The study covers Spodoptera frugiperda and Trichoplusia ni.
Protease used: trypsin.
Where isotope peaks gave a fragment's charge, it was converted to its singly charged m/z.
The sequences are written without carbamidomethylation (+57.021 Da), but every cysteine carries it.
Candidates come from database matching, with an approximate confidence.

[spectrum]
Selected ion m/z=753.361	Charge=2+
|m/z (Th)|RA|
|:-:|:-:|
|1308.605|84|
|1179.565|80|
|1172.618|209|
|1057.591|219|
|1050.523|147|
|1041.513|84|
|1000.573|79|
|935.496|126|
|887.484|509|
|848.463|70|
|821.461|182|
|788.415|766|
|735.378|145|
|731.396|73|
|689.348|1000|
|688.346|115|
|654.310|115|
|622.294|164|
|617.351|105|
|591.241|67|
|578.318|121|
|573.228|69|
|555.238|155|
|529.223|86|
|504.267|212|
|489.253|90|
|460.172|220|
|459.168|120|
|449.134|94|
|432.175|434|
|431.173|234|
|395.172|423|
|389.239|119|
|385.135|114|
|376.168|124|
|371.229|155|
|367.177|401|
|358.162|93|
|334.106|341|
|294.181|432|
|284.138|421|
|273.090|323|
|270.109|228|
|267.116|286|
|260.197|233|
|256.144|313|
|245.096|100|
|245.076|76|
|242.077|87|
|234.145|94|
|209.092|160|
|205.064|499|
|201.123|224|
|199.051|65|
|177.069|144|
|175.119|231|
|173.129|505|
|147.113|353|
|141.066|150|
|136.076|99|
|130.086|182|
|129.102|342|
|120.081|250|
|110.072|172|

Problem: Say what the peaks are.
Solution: 147.113 y1, 260.197 y2, 389.239 y3, 504.267 y4, 617.351 y5, 731.396 y6, 788.415 y7, 887.484 y8, 1000.573 y9, 1057.591 y10, 1172.618 y11, 205.064 b2, 334.106 b3, 449.134 b4, 129.102 y1-18, 130.086 y1-17, 371.229 y3-18, 141.066 b2-64, 270.109 b3-64, 385.135 b4-64, 555.238 b6-64, 654.310 b7-64, 177.069 a2, 358.162 int(LDE)

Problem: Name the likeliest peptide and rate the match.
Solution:
1. M(ox)GEDGLVGNLDELK | 99%

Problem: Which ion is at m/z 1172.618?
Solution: The signal at m/z 1172.618 corresponds to y11, namely the last 11 residues (DGLVGNLDELK), charge 1+.

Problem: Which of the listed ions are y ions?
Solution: y1, y2, y3, y4, y5, y6, y7, y8, y9, y10 and y11.

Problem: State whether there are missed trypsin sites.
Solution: No missed cleavages.